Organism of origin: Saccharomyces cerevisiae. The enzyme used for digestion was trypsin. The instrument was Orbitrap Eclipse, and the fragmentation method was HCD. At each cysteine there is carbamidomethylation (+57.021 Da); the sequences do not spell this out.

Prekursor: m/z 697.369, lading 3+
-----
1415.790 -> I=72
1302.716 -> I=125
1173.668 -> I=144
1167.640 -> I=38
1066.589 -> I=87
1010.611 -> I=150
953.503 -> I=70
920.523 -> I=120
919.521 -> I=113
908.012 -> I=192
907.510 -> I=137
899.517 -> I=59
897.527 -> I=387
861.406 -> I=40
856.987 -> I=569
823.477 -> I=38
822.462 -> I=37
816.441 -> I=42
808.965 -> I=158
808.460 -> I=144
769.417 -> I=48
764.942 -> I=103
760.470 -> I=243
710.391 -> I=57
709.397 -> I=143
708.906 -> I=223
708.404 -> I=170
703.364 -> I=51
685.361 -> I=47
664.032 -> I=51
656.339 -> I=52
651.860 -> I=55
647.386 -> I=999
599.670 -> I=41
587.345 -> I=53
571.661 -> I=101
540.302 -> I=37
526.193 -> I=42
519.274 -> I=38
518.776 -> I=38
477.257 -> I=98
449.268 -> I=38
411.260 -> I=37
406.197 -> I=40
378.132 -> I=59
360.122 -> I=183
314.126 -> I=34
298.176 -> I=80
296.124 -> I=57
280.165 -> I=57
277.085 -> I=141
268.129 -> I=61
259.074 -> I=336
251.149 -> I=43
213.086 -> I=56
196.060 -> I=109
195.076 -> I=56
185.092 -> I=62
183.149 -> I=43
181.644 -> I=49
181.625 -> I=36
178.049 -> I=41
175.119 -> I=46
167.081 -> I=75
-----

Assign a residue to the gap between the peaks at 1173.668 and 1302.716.
The two peaks differ by 129.048; this matches glutamate (E), residue mass 129.043.

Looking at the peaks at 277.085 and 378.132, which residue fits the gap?
The spacing comes out at 101.047. That corresponds to threonine (T), residue mass 101.048.

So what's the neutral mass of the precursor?
From (m/z − 1.00728) × 3 we get 2089.085 Da.

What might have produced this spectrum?
- EM[+15.9949]TPSILEYLHIPVIYR - firm

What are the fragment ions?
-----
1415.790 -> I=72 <y11>
1302.716 -> I=125 <y10>
1173.668 -> I=144 <y9>
1167.640 -> I=38 <?>
1066.589 -> I=87 <?>
1010.611 -> I=150 <y8>
953.503 -> I=70 <?>
920.523 -> I=120 <?>
919.521 -> I=113 <?>
908.012 -> I=192 <y15++ M+1>
907.510 -> I=137 <y15++>
899.517 -> I=59 <?>
897.527 -> I=387 <y7>
861.406 -> I=40 <?>
856.987 -> I=569 <y14++>
823.477 -> I=38 <?>
822.462 -> I=37 <?>
816.441 -> I=42 <?>
808.965 -> I=158 <y13++ M+1>
808.460 -> I=144 <y13++>
769.417 -> I=48 <?>
764.942 -> I=103 <y12++>
760.470 -> I=243 <y6>
710.391 -> I=57 <?>
709.397 -> I=143 <?>
708.906 -> I=223 <y11++ M+1>
708.404 -> I=170 <y11++>
703.364 -> I=51 <internal-PSILEY>
685.361 -> I=47 <?>
664.032 -> I=51 <?>
656.339 -> I=52 <?>
651.860 -> I=55 <y10++>
647.386 -> I=999 <y5>
599.670 -> I=41 <?>
587.345 -> I=53 <y9++>
571.661 -> I=101 <y14+++>
540.302 -> I=37 <internal-PSILE>
526.193 -> I=42 <?>
519.274 -> I=38 <?>
518.776 -> I=38 <?>
477.257 -> I=98 <?>
449.268 -> I=38 <y7++>
411.260 -> I=37 <internal-PSIL>
406.197 -> I=40 <internal-LEY>
378.132 -> I=59 <b3>
360.122 -> I=183 <b3-H2O>
314.126 -> I=34 <?>
298.176 -> I=80 <internal-PSI>
296.124 -> I=57 <?>
280.165 -> I=57 <internal-PSI-H2O>
277.085 -> I=141 <b2>
268.129 -> I=61 <?>
259.074 -> I=336 <b2-H2O>
251.149 -> I=43 <internal-LH>
213.086 -> I=56 <b2-CH4SO>
196.060 -> I=109 <?>
195.076 -> I=56 <?>
185.092 -> I=62 <internal-PS>
183.149 -> I=43 <?>
181.644 -> I=49 <?>
181.625 -> I=36 <?>
178.049 -> I=41 <?>
175.119 -> I=46 <y1>
167.081 -> I=75 <internal-PS-H2O>
-----